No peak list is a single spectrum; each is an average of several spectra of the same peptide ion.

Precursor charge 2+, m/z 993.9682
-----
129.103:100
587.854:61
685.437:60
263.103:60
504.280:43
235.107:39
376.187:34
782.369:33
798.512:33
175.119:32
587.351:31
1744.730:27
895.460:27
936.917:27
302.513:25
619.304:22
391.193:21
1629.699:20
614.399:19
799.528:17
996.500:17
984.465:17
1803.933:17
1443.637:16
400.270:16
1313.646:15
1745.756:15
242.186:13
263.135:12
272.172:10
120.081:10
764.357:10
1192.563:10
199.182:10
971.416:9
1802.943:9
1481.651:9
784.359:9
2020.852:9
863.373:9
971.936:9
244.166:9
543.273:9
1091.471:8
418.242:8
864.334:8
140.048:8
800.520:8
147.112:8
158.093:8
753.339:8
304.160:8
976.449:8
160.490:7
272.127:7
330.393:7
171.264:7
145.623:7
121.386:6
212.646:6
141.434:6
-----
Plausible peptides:
1. LKDGED(ox)PGYTLYDLSER (99%)
Elemental formula: C86H131N21O33; Share of listed intensity explained: 25%
Fragment ions: 158.093 [y1-NH3], 175.119 [y1], 242.186 [b2], 304.160 [y2], 391.193 [y3], 504.280 [y4], 543.273 [b5], 619.304 [y5], 753.339 [b7-H2O], 764.357 [y6-H2O], 782.369 [y6], 895.460 [y7], 996.500 [y8], 1313.646 [y11], 1745.756 [y15]

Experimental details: The biological material was derived from Escherichia coli. Fragmentation method: HCD.